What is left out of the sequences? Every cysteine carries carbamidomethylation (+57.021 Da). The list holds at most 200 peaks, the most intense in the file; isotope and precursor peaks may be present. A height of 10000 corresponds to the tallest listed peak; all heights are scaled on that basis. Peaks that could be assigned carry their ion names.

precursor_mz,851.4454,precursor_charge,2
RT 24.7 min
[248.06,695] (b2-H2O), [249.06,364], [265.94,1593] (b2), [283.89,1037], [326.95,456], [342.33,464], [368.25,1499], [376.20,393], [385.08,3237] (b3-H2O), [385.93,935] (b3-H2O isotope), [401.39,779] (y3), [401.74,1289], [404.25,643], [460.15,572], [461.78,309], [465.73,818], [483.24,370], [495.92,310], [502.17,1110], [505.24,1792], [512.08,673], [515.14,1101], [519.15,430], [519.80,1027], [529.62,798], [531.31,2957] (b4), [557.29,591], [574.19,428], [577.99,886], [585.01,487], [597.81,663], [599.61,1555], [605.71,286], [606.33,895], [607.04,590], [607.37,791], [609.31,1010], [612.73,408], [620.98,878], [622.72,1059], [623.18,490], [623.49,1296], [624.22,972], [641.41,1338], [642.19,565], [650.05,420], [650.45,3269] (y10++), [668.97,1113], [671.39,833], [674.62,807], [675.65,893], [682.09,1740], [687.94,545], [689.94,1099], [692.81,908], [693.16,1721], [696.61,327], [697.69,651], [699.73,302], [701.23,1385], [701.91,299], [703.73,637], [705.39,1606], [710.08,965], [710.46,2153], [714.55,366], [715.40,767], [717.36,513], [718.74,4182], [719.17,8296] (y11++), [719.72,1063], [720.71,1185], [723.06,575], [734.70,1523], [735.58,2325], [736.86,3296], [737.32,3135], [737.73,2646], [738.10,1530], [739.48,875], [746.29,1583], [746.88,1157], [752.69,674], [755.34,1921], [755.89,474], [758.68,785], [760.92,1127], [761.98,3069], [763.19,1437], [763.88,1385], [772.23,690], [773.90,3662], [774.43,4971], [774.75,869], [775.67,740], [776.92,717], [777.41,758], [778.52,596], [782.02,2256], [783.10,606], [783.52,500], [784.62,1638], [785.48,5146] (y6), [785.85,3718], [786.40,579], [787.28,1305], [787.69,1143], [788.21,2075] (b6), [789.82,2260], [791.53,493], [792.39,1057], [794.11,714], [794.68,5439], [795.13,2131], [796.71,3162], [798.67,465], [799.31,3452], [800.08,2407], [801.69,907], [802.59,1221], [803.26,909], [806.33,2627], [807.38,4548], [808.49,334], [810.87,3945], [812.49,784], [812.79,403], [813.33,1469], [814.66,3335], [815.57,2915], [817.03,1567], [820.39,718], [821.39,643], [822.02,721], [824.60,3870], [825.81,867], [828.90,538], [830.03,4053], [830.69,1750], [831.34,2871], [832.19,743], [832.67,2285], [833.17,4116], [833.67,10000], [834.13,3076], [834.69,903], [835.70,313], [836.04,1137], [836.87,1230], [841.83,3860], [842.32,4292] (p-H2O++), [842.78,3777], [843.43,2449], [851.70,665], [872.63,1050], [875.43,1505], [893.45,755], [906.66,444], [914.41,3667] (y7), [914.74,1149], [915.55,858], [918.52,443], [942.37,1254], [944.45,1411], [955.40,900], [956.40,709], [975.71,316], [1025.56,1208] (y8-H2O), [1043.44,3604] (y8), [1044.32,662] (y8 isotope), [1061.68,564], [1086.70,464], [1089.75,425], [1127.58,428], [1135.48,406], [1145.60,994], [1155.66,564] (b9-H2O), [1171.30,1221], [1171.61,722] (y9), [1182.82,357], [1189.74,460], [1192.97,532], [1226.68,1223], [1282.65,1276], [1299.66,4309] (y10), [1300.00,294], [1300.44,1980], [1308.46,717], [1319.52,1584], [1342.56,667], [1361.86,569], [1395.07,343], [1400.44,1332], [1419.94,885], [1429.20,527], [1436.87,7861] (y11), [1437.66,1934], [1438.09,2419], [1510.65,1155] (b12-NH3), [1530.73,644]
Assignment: HQHKQEEQQQLLR
Confidence: 99%
Also possible: none found
Mods: none
Error: +3.3 ppm
Intensity explained: 19%
Bond coverage: 7 of 12
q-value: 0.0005
Measured neutral mass: 1700.876 Da
Stretches of unproven order: H1-Q2, L11-R13

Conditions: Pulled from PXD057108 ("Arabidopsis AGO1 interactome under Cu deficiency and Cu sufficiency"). Species: Arabidopsis thaliana. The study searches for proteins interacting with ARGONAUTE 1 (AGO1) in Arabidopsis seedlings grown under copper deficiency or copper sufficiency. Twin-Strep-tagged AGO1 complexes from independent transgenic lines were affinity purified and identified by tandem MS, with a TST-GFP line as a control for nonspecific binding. Sample conditions: strain: Col-0; material: seedlings; time: 12 days growth; extract: Strep-Tactin affinity purification of TST-AGO1 complexes. Proteolysis was carried out with trypsin. Acquisition details: instrument Orbitrap Fusion, fragmentation CID. Low-resolution MS/MS; allow 0.5 m/z on fragment masses.